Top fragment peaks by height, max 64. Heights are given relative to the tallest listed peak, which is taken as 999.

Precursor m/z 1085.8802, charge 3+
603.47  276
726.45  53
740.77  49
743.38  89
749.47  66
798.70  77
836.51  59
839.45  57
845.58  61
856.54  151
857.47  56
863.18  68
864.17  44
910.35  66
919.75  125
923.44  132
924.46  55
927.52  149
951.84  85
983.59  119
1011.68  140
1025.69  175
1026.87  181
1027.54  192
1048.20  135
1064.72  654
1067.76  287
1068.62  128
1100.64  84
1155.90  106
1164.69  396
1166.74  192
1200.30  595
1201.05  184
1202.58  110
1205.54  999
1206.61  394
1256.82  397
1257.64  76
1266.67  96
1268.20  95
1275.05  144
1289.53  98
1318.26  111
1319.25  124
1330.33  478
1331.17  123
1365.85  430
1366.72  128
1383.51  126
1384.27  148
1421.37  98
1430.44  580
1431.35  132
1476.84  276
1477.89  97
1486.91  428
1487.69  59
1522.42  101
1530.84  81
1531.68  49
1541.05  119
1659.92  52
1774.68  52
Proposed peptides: {"NPALEAFLAQFSQLEDKFPGQSSFLWQR selected as M+1": "fairly high, 90%"}
Mods: none
Calculated mass: 3253.6196 Da
Explained intensity: 72%
Protein: Torsin-1A-interacting protein 2 (TOR1AIP2, Q8NFQ8)
Location: 249-276
Organism: Homo sapiens
Peak assignments:
603.47  276 (y10++)
726.45  53 (b7-NH3)
740.77  49 (y12++)
743.38  89 (b7)
749.47  66 (y5)
798.70  77 (y13++)
836.51  59 (y6)
839.45  57 (b8-NH3)
845.58  61 (?)
856.54  151 (b8)
857.47  56 (b8 iso1)
863.18  68 (y14++)
864.17  44 (?)
910.35  66 (?)
919.75  125 (y15++)
923.44  132 (y7)
924.46  55 (y7 iso1)
927.52  149 (b9)
951.84  85 (b17++)
983.59  119 (y16++)
1011.68  140 (?)
1025.69  175 (b18++)
1026.87  181 (y17++)
1027.54  192 (?)
1048.20  135 (?)
1064.72  654 (?)
1067.76  287 (?)
1068.62  128 (?)
1100.64  84 (y18++)
1155.90  106 (?)
1164.69  396 (y19++)
1166.74  192 (b21++)
1200.30  595 (y20++)
1201.05  184 (b22-H2O++)
1202.58  110 (b11)
1205.54  999 (y10)
1206.61  394 (y10 iso1)
1256.82  397 (y21++)
1257.64  76 (?)
1266.67  96 (?)
1268.20  95 (?)
1275.05  144 (?)
1289.53  98 (b12)
1318.26  111 (b24-H2O++)
1319.25  124 (?)
1330.33  478 (y22++)
1331.17  123 (?)
1365.85  430 (y23++)
1366.72  128 (?)
1383.51  126 (?)
1384.27  148 (?)
1421.37  98 (y24-H2O++)
1430.44  580 (y24++)
1431.35  132 (?)
1476.84  276 (b26++)
1477.89  97 (?)
1486.91  428 (y25++)
1487.69  59 (?)
1522.42  101 (y26++)
1530.84  81 (b14)
1531.68  49 (b14 iso1)
1541.05  119 (b27++)
1659.92  52 (b15)
1774.68  52 (b16)

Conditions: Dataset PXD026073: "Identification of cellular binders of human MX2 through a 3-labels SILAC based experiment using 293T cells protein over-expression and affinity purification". Origin (species): Homo sapiens. The sample: strain: 293T; material: cell lysate; extract: streptavidin affinity purification. Proteolytic enzyme: trypsin. MS used: LTQ Orbitrap Velos. MS2 resolution: low (0.5 m/z tolerance).